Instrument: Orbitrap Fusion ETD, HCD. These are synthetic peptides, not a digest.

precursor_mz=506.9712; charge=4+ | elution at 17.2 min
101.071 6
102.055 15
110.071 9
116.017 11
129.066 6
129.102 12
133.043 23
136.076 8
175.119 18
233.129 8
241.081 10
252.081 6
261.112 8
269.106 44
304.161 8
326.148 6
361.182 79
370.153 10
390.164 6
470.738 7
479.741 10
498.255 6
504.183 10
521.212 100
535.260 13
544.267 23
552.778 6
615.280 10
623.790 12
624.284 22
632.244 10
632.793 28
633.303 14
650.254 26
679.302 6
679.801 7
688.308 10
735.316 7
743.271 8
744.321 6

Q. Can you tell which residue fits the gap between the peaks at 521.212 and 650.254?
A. That is a gap of 129.042, so it matches glutamate (E) (residue mass 129.043).

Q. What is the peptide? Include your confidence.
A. MHTVKTPYEC[Carbamidomethyl]QEC[Carbamidomethyl]GER (near certain, 99%)

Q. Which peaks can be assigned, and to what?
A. [(101.07, "immonium Q"), (102.06, "immonium E"), (110.07, "immonium H"), (133.04, "immonium C(cam)"), (136.08, "immonium Y"), (175.12, "y(1)"), (261.11, "y(4)++"), (269.11, "b(2)"), (304.16, "y(2)"), (361.18, "y(3)"), (370.15, "b(3)"), (390.16, "int. PYE"), (470.74, "b(8)-H2O++"), (479.74, "b(8)++"), (504.18, "y(4)-NH3"), (521.21, "y(4)"), (535.26, "b(9)-H2O++"), (544.27, "b(9)++"), (615.28, "b(10)-H2O++"), (624.28, "b(10)++"), (632.24, "y(5)-H2O"), (650.25, "y(5)"), (679.30, "b(11)-H2O++"), (679.80, "b(11)-NH3++"), (688.31, "b(11)++"), (744.32, "b(12)-NH3++")]

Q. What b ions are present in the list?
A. b2, b3, b8, b9, b10 and b11.

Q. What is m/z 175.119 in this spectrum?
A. The peak at m/z 175.119 is the ion y(1), which here means the last residue (R), charge 1+.